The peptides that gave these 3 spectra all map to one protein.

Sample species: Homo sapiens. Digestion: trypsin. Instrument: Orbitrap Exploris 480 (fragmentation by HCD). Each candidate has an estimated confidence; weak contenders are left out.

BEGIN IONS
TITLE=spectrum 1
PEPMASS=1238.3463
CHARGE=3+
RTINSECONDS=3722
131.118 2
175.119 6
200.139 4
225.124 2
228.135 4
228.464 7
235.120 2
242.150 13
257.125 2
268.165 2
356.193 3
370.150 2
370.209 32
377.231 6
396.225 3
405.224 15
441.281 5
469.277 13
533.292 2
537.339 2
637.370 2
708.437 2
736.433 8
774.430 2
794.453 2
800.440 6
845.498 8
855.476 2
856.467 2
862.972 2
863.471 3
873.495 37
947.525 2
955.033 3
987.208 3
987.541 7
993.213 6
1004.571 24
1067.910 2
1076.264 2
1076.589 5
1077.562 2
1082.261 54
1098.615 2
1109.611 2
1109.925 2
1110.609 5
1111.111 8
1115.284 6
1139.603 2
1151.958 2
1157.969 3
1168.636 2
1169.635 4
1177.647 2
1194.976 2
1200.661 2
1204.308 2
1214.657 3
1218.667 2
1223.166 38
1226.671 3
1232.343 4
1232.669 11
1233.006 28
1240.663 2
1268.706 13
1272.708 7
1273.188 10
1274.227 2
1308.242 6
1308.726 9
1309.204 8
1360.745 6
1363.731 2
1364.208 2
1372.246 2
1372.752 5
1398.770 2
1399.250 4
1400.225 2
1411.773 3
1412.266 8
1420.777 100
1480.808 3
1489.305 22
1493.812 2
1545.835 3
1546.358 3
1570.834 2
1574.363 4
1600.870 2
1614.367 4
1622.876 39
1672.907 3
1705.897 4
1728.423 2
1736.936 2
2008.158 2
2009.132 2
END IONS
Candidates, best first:
* LQQVPGLHPQAVPQPDVALHARPATSTVTGLGLSTR (secure, 99%)
Identified fragments:
175.119: y1
1004.571: y10
1360.745: y14
794.453: y16 2+
862.972: y17 2+
955.033: y19 2+
2008.158: y20
1110.609: y22 2+
1223.166: y24 2+
1272.708: y25 2+
1372.246: y27 2+
1420.777: y28 2+
1489.305: y29 2+
1545.835: y30 2+
1574.363: y31 2+
1622.876: y32 2+
1115.284: y33 3+
1157.969: y34 3+
242.150: b2
370.209: b3
469.277: b4
736.433: b7
873.495: b8
1098.615: b10
1169.635: b11
1268.706: b12
1493.812: b14
1705.897: b16
987.541: y10-NH3
1570.834: y16-NH3
1214.657: y24-NH3 2+
1363.731: y27-NH3 2+
1411.773: y28-H2O 2+
1412.266: y28-NH3 2+
1480.808: y29-NH3 2+
1614.367: y32-NH3 2+
225.124: b2-NH3
855.476: b8-H2O
856.467: b8-NH3
1168.636: b22-NH3 2+
441.281: a4
708.437: a7
845.498: a8
1232.343: precursor-H2O 3+
1232.669: precursor-NH3 3+
200.139: int. QV-CO
228.135: int. QV
235.120: int. HP
257.125: int. QQ
268.165: int. PGL
356.193: int. QQV
396.225: int. PQAV
405.224: int. PGLH
863.471: y17 2+ 13C
1111.111: y22 2+ 13C
1233.006: precursor-NH3 3+ 13C
1372.752: y27 2+ 13C

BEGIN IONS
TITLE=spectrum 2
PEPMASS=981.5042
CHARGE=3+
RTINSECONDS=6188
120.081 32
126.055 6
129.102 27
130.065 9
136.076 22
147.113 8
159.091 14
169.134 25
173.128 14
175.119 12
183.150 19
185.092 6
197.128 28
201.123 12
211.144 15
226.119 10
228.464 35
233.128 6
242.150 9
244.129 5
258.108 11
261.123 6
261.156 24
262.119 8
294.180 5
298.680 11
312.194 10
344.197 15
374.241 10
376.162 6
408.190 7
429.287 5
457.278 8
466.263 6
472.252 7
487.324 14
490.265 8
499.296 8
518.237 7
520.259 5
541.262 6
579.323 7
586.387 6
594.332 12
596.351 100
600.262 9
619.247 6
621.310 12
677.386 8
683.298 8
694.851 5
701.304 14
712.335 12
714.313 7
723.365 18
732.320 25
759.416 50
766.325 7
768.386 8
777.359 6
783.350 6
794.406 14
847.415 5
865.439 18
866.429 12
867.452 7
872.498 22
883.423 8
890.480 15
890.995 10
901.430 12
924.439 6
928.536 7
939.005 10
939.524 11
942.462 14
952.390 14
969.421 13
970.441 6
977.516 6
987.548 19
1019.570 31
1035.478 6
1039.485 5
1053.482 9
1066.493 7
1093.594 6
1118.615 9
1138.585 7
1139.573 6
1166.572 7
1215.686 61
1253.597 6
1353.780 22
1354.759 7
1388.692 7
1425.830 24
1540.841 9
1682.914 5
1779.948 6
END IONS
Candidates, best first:
* FNNPYFWPPPPTMPSQLDNLVLINK (secure, 99%)
Identified fragments:
147.113: y1
261.156: y2
374.241: y3
487.324: y4
586.387: y5
928.536: y8
1353.780: y12
677.386: y12 2+
1682.914: y15
1779.948: y16
890.480: y16 2+
939.005: y17 2+
987.548: y18 2+
262.119: b2
376.162: b3
783.350: b6
969.421: b7
1066.493: b8
129.102: y1-H2O
244.129: y2-NH3
619.247: b5-NH3
766.325: b6-NH3
952.390: b7-NH3
408.190: int. PYF
490.265: int. PPPPT
541.262: int. PSQLD
621.310: int. PPPPTM
120.081: imm F
136.076: imm Y
159.091: imm W
Probably mixed in: TVPVSSNDTPPSALQEAAPLTSSMDPLPVFLYPPVQR, 4+, precursor 981.25. Ions: y1 175.119, b2 201.123, y4 499.296, y5 596.351, y6 759.416, y7 872.498, b9 901.430, y8 1019.570, y10 1215.686, b13 1253.597, y12 1425.830

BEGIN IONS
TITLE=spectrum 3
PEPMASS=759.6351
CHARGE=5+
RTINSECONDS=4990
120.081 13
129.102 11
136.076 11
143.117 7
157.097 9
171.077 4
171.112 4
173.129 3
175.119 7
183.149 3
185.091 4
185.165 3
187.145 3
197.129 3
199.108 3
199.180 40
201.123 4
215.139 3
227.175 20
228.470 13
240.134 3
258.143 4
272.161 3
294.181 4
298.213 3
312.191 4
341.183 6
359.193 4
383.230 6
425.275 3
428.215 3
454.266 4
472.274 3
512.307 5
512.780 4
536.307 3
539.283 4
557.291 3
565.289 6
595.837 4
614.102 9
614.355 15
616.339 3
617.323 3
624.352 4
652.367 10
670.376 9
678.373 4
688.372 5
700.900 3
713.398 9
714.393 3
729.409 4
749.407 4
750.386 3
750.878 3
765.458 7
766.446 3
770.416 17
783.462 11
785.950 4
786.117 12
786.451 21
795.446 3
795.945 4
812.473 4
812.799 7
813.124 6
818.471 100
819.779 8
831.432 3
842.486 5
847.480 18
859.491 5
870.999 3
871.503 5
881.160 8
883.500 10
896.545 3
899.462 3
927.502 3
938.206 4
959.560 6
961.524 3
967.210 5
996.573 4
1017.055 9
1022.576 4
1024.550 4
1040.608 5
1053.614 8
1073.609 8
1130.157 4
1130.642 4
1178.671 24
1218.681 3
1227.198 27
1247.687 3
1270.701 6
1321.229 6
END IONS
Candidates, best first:
* LIASSPTLISGITSPPLLDSIKTIQGHGLLGPPKSER (secure, 99%)
Identified fragments:
175.119: y1
616.339: y5
713.398: y6
770.416: y7
883.500: y8
996.573: y9
1053.614: y10
595.837: y11 2+
1247.687: y12
624.352: y12 2+
688.372: y13 2+
795.446: y15 2+
859.491: y16 2+
959.560: y18 2+
1017.055: y19 2+
678.373: y19 3+
1073.609: y20 2+
1130.157: y21 2+
1178.671: y22 2+
786.117: y22 3+
1227.198: y23 2+
818.471: y23 3+
1270.701: y24 2+
847.480: y24 3+
1321.229: y25 2+
881.160: y25 3+
227.175: b2
298.213: b3
472.274: b5
670.376: b7
783.462: b8
896.545: b9
1040.608: b11
786.451: y15-H2O 2+
1218.681: y23-NH3 2+
454.266: b5-H2O
652.367: b7-H2O
765.458: b8-H2O
1022.576: b11-H2O
199.180: a2
143.117: int. GI-CO
157.097: int. SP-CO
171.112: int. GI
173.129: int. IS-CO
185.091: int. SP
187.145: int. TL-CO
197.129: int. TL-H2O
199.108: int. PT
201.123: int. IS
215.139: int. TL
240.134: int. ISG-H2O
258.143: int. ISG
272.161: int. IAS
294.181: int. PTL-H2O
312.191: int. PTL
359.193: int. IASS
425.275: int. PTLI
512.307: int. PTLIS
536.307: int. PPLLD
539.283: int. PPKSE
795.945: y15 2+ 13C

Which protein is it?
Zinc finger protein 362 (ZNF362, Q5T0B9).

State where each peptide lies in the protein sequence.
FNNPYFWPPPPTMPSQLDNLVLINK (19-43), LQQVPGLHPQAVPQPDVALHARPATSTVTGLGLSTR (88-123), LIASSPTLISGITSPPLLDSIKTIQGHGLLGPPKSER (156-192).

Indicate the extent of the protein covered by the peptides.
A total of 98 of 420 residues (23%).